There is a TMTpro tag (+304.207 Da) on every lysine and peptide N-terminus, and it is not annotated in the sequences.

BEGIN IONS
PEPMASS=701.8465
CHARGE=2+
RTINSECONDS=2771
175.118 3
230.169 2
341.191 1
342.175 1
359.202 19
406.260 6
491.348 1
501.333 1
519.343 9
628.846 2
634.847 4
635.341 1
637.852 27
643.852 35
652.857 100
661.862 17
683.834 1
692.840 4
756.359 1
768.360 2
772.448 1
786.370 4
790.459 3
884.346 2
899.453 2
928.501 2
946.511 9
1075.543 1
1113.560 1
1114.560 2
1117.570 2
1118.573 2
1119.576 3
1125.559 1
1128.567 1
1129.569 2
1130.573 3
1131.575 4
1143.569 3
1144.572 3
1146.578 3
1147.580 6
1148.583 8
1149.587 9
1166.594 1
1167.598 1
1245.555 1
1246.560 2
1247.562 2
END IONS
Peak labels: {"175.118": "y1", "341.191": "y3-H2O", "342.175": "y3-NH3", "359.202": "y3", "406.260": "b1", "491.348": "a2", "501.333": "b2-H2O", "519.343": "b2", "652.857": "precursor-H3PO4^2", "692.840": "precursor-H2O^2", "772.448": "b5-H2O", "786.370": "y8-H3PO4", "790.459": "b5", "884.346": "y8", "899.453": "y9-H3PO4", "946.511": "b7-H3PO4"}
Candidates: {"TLPSSSS[+79.9663]PSR": "90%"}
Theoretical neutral mass: 1401.6826 Da
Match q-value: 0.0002
Measured neutral mass: 1401.678 Da
Stretches of unproven order: P3-S5, S6-S7, P8-S9

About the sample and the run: Sample conditions: fraction: 5. The enzyme used for digestion was trypsin. MS2 fragmentation method: HCD.